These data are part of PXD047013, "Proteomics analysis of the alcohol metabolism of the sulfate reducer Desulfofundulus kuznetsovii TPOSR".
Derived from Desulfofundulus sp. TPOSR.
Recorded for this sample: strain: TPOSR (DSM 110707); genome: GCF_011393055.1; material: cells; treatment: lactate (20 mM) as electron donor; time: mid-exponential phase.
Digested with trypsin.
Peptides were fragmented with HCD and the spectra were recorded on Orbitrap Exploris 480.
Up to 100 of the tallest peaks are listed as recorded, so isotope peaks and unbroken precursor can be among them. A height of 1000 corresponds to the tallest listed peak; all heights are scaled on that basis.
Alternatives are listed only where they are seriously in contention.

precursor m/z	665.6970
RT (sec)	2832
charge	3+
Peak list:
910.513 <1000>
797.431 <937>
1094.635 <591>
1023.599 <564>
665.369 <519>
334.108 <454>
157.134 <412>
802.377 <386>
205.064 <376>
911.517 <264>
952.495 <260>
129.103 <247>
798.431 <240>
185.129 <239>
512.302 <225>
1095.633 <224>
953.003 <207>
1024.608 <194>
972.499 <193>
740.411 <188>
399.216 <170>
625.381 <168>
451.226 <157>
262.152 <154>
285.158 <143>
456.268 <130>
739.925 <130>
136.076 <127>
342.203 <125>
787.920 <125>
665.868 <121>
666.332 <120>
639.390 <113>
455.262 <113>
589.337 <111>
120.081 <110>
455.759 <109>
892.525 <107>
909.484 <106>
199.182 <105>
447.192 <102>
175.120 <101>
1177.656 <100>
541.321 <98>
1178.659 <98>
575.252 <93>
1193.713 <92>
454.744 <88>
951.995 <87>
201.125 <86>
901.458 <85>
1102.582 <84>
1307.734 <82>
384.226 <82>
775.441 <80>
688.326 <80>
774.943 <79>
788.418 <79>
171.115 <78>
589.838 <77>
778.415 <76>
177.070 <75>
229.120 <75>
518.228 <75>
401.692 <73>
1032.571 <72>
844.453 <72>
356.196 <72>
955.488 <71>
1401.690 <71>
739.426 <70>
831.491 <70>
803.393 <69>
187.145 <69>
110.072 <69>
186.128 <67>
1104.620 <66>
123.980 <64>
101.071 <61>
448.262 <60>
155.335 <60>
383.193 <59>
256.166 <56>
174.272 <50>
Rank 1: M[Oxidation]GQ[Deamidated]LAGLNVAIIGDILHSR
Assignment confidence: near certain, 99%
Alternatives: n/a
Matched intensity: 65% | Bond coverage: 17 of 18 | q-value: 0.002 | Measured neutral mass: 1994.069 Da | Order taken from the database: M1-G2
Fragment ions: Imm-H at 110.072, int(LA-CO) at 157.134, int(GL) at 171.115, y1 at 175.120, a2 at 177.070, int(LA) at 185.129, int(DI-CO) at 201.125, b2 at 205.064, int(DI) at 229.120, y2 at 262.152, int(GLN) at 285.158, b3 at 334.108, int(DIL) at 342.203, int(AGLN) at 356.196, b4-CH4SO at 383.193, int(GLNV) at 384.226, y3 at 399.216, b4 at 447.192, y4 at 512.302, b5 at 518.228, b6 at 575.252, y5 at 625.381, b7 at 688.326, y14++ at 739.426, y6 at 740.411, y15++ at 774.943, y15++ iso1 at 775.441, y7 at 797.431, y7 iso1 at 798.431, b8 at 802.377, y16++ at 831.491, b9 at 901.458, y8 at 910.513, y8 iso1 at 911.517, b10 at 972.499, y9 at 1023.599, y9 iso1 at 1024.608, y10 at 1094.635, y10 iso1 at 1095.633, y11 at 1193.713, y12 at 1307.734